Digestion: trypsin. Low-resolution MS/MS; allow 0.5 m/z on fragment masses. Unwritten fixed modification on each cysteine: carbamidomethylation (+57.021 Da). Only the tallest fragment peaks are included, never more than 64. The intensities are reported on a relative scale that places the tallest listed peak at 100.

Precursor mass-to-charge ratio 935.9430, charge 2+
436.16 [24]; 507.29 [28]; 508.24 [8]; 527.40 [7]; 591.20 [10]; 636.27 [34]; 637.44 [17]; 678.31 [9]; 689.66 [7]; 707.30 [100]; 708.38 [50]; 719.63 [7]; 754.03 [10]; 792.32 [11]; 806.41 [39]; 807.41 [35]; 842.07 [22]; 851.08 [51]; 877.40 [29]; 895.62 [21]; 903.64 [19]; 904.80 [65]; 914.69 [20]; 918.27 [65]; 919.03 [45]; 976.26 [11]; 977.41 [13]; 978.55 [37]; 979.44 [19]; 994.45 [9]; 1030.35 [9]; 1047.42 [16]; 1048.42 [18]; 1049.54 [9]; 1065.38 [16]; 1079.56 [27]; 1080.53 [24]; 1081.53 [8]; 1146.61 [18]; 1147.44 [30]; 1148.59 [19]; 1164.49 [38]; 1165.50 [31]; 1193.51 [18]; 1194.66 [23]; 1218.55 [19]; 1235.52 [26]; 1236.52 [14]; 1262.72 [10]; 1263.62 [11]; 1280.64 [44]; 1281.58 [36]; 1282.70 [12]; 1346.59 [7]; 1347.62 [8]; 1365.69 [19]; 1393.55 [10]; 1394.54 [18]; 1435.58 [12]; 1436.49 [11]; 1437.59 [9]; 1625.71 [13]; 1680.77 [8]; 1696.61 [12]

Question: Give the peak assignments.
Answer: y3 +W[Trp->Kynurenin]AR at 436.16; y4 +A at 507.29; y5 +E at 636.27; y6 +A at 707.30; y7 +V at 806.41; y8 +A at 877.40; y9 +T at 978.55; y10 +T at 1079.56; y11 +N at 1193.51; y12 +S at 1280.64; y13 +L at 1393.55; y15++ +CM[Oxidation] at 851.08; b5 at 591.20; b6 +S at 678.31; b7 +N at 792.32; b9 +TT at 994.45; b10 +A at 1065.38; b11 +V at 1164.49; b12 +A at 1235.52; b14 +EA at 1435.58; b15 +W[Trp->Kynurenin] at 1625.71; b16 +A at 1696.61; b9-NH3 at 977.41; b10-H2O at 1047.42; b10-NH3 at 1048.42; b11-NH3 at 1147.44; b12-NH3 at 1218.55; b13-H2O at 1346.59; b13-NH3 at 1347.62; y4 isotope at 508.24; y5 isotope at 637.44; y6 isotope at 708.38; y9 isotope at 979.44; b10-NH3 isotope at 1049.54; b11-NH3 isotope at 1148.59; b11 isotope at 1165.50; b12 isotope at 1236.52; y12 isotope at 1281.58; b14 isotope at 1436.49

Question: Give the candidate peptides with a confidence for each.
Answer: AVCM[Oxidation]LSNTTAVAEAW[Trp->Kynurenin]AR
Match confidence: 0.90
Close rivals: n/a

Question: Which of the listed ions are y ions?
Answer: y3, y4, y5, y6, y7, y8, y9, y10, y11, y12, y13 and y15.

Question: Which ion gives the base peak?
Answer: Ion y6 is the peak at m/z 707.30: the last 6 residues (AEAWAR), charge 1+.